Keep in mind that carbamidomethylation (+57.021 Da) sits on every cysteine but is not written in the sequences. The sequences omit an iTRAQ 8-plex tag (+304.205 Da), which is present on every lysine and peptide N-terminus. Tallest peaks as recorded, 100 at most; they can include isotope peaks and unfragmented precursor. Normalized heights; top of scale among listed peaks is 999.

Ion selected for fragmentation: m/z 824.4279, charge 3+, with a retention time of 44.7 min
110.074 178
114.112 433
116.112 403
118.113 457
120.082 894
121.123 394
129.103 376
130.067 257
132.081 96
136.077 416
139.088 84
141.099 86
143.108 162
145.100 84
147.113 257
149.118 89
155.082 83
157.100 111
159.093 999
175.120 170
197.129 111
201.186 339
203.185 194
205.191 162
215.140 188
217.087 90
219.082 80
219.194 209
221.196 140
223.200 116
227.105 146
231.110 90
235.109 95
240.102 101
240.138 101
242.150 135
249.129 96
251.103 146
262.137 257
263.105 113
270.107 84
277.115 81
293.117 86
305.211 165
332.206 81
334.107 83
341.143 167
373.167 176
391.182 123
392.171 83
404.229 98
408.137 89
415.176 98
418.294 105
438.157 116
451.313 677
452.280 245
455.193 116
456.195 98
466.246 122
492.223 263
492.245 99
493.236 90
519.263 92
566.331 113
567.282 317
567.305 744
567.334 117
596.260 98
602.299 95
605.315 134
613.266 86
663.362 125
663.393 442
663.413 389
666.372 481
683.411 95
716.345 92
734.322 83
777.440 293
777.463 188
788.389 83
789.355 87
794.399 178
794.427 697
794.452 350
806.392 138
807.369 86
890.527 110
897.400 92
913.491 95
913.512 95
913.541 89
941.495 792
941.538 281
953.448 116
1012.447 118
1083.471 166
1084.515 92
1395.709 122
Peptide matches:
1. FDVQFPENNWINPDK [99%]
Mods: only the fixed ones
Backbone bonds with an ion: 11 of 14
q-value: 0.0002
Species: Felis catus
Observed mass: 2470.262 Da
Fragment matches:
451.313  y(1) +K
566.331  y(2) +D
663.393  y(3) +P
332.206  y(3)++
777.440  y(4) +N
890.527  y(5) +I
452.280  b(1) +F
567.305  b(2) +D
666.372  b(3) +V
794.427  b(4) +Q
941.495  b(5) +F
1395.709  b(9)
341.143  int(PEN)
159.093  imm. W
305.211  tag ion
114.112  tag reporter
116.112  tag reporter
118.113  tag reporter
121.123  tag reporter

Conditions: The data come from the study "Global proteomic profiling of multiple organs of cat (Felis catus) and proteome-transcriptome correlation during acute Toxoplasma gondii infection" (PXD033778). The material is from Felis catus. Experimental condition: time: 7 days post-infection. Proteolysis: trypsin. Instrument for these spectra: TripleTOF 5600.